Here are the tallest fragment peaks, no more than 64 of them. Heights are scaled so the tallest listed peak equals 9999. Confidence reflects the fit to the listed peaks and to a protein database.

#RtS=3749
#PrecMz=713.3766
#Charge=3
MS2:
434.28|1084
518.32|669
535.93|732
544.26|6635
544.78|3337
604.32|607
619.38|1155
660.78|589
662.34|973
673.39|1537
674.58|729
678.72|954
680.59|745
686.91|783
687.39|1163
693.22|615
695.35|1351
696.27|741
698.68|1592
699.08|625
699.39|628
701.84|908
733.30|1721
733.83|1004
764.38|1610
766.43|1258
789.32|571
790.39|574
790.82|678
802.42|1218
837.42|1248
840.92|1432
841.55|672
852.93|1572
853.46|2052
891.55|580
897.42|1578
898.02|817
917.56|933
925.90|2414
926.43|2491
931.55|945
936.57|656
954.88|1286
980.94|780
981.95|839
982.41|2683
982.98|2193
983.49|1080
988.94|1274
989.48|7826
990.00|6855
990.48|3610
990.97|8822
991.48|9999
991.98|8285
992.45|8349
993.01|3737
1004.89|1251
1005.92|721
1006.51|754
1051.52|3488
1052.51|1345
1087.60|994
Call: [+304.2071]-EQGFAVDREENTLGLR (prob. 99%)
Mods: a TMTpro tag on the N-terminus; Formula: C85[13C]7H149N25[15N]2O31; Calculated mass: 2137.1088 Da; Precursor mass error: -0.4 ppm; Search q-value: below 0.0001; Precursor neutral mass: 2137.108 Da; Order taken from the database: Q2-G3
Peak assignments: [(434.28, "b1"), (544.26, "y9^2+"), (604.32, "b8^2+"), (619.38, "b3"), (673.39, "y6"), (674.58, "y6 isotope"), (686.91, "y12^2+"), (733.30, "b10^2+"), (766.43, "b4"), (790.39, "b11^2+"), (802.42, "y7"), (837.42, "b5"), (840.92, "b12^2+"), (852.93, "y15^2+"), (897.42, "b13^2+"), (926.43, "b14^2+"), (931.55, "y8"), (936.57, "b6"), (982.41, "b15^2+"), (1051.52, "b7"), (1052.51, "b7 isotope"), (1087.60, "y9")]

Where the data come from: The sample is from Streptomyces formicae. Experimental condition: material: whole-cell biomass; medium: SFM agar; time: 5 days growth. Enzymatic digestion was performed using trypsin. Acquisition details: instrument Orbitrap Eclipse, fragmentation CID. Fragment tolerance: 0.5 m/z.